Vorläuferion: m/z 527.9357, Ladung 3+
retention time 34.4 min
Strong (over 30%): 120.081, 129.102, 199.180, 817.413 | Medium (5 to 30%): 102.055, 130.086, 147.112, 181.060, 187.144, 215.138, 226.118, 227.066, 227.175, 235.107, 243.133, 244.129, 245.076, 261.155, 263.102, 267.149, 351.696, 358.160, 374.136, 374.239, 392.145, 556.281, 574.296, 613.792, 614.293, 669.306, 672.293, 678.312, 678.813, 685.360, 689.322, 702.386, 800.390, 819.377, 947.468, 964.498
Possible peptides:
#1 LLQ[Deamidated]DFFN[Deamidated]GRDLNK | 98%
Modified residues: deamidation on Q3 and deamidation on N7; Formula: C71H108N18O23; Precursor error: +1.1 ppm; Cleavages seen: 8 of 12; From protein: Heat shock 70 kDa protein 1A (HSPA1A, P0DMV8); Location: 349-361; Organism: Homo sapiens; Residues the ladder does not order: G8-D10
Assigned peaks: 147.112 -> y1, 261.155 -> y2, 374.239 -> y3, 702.386 -> y6, 351.696 -> y6++, 817.413 -> y7, 556.281 -> y9++, 613.792 -> y10++, 678.312 -> y11++, 227.175 -> b2, 129.102 -> y1-H2O, 130.086 -> y1-NH3, 244.129 -> y2-NH3, 685.360 -> y6-NH3, 800.390 -> y7-NH3, 669.306 -> y11-H2O++, 199.180 -> a2, 215.138 -> int LQ[Deamidated]-CO, 235.107 -> int DF-CO, 243.133 -> int LQ[Deamidated], 245.076 -> int Q[Deamidated]D, 263.102 -> int DF, 358.160 -> int LQ[Deamidated]D, 392.145 -> int Q[Deamidated]DF, 120.081 -> immonium F, 614.293 -> y10++ M+1, 678.813 -> y11++ M+1

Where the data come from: Sample source (organism): Homo sapiens. The study asks how CDK1-dependent phosphorylation of TDP1 at S61 controls repair of trapped topoisomerase 1–DNA complexes during mitosis. Mass spectrometry of anti-FLAG immunoprecipitated FLAG-TDP1 from MCF-7 breast cancer cells was used to identify TDP1 phosphorylation sites, comparing camptothecin-treated and untreated cells. Peptides were produced with trypsin as the protease. MS/MS on Q Exactive, fragmentation by HCD.